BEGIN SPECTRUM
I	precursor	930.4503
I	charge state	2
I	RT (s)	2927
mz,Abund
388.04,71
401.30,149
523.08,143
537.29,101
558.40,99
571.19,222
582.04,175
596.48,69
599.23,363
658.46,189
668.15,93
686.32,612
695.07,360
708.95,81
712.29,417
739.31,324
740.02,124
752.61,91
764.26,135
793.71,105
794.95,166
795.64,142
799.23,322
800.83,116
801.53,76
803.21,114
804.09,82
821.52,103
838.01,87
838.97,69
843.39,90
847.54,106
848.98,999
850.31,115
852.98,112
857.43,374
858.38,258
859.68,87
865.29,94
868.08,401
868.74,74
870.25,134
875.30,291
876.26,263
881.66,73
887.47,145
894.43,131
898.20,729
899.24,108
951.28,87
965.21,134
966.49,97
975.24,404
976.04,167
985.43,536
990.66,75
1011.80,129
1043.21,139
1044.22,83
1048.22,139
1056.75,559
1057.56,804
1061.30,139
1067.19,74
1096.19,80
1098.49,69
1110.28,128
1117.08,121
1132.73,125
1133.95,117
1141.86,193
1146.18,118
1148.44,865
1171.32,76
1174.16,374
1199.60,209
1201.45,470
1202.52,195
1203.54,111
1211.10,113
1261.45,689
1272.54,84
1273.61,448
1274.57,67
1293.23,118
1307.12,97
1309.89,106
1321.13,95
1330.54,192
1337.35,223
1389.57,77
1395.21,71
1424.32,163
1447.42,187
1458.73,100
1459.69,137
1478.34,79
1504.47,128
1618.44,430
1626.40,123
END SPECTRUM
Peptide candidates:
* [+57.0215]-LANGWIYGEIYSDSSK	0.65
Annotation: y10 = 1148.44 | y11 = 1261.45 | y6 = 686.32 | y9 = 985.43 | y14 = 1618.44 | b6 = 712.29 | b7-H2O = 857.43 | b5 = 599.23 | b6-NH3 = 695.07 | y7 = 799.23 | b7 = 875.30 | b11 = 1337.35 | a5 = 571.19 | y12 = 1447.42 | b5-NH3 = 582.04 | y5 = 523.08 | b9 = 1061.30 | y13 = 1504.47 | y6-H2O = 668.15

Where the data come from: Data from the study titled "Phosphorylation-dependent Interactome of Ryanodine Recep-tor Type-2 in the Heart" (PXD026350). The biological source of the sample is Mus musculus. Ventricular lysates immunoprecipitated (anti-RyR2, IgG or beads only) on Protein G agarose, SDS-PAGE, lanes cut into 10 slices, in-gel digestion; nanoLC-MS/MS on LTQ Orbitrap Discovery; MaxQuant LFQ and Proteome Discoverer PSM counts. Recorded for this sample: material: heart ventricle lysate. Digestion of the proteins employed trypsin. Instrument = LTQ Orbitrap Discovery; fragmentation = CID. Fragment m/z values are accurate only to about 0.5.